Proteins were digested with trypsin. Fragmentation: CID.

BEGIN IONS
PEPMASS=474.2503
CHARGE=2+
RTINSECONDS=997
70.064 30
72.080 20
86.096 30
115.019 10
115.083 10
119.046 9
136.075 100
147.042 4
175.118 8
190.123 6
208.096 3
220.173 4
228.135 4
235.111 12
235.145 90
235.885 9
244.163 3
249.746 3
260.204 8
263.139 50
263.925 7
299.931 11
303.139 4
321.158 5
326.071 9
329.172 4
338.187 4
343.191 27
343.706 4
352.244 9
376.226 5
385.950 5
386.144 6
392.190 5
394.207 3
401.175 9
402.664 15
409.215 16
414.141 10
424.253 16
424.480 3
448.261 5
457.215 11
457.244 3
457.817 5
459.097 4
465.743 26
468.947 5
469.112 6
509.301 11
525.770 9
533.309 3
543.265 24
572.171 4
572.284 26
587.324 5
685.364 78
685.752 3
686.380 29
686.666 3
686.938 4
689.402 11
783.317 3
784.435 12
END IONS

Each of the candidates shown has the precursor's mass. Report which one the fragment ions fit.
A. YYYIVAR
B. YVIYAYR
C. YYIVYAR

B fits best. How many b and y ions does each candidate match? 2 for A, 9 for B and 3 for C.

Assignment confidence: secure, 99%
Peak labels: y1 at 175.12; y2 at 338.19; y3 at 409.22; y4 at 572.28; y5 at 685.36; y5++ at 343.19; y6 at 784.44; b2 at 263.14; b3 at 376.23; y2-NH3 at 321.16; y3-NH3 at 392.19; a2 at 235.15; precursor-NH3++ at 465.74; imm. V at 72.08; imm. L/I at 86.10; imm. Y at 136.08